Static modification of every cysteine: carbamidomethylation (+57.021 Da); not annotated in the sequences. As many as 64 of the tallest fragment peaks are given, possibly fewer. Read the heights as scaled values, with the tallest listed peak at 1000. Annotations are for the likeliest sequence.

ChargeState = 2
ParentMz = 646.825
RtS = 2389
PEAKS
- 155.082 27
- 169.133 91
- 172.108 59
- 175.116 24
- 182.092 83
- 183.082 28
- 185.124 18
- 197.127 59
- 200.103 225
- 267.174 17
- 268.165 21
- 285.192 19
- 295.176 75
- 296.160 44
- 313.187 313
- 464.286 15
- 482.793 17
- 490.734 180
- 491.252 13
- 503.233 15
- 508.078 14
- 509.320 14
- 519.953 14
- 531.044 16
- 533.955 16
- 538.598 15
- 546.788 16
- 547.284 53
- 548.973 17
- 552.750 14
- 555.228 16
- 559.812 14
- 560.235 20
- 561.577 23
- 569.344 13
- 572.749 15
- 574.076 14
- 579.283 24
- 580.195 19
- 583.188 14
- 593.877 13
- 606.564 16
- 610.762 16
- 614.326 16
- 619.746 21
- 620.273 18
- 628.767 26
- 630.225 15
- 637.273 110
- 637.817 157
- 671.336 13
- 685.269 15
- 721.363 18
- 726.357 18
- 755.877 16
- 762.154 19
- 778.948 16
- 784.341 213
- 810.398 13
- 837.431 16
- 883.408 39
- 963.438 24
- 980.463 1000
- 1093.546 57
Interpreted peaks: y1 = 175.12 | y6 = 637.27 | y7 = 784.34 | y8 = 883.41 | y9 = 980.46 | y9^2+ = 490.73 | y10 = 1093.55 | b2 = 200.10 | b3 = 313.19 | y9-17 = 963.44 | b2-18 = 182.09 | b3-18 = 295.18 | b3-17 = 296.16 | a2 = 172.11 | a3 = 285.19 | prec-18^2+ = 637.82 | int. PV-28 = 169.13 | int. PV = 197.13
Call: QAIPVFGCGSTR
Assignment confidence: confident
Chemical formula: C55H89N17O17S | Backbone bonds with an ion: 6 of 11 | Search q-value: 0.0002 | Taxon: Toxoplasma gondii

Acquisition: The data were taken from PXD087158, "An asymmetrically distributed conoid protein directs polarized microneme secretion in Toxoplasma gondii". The sample is from Toxoplasma gondii ME49. Sample details: extract: streptavidin enrichment of biotinylated proteins, in-gel tryptic digest. Peptides were generated by digestion with trypsin.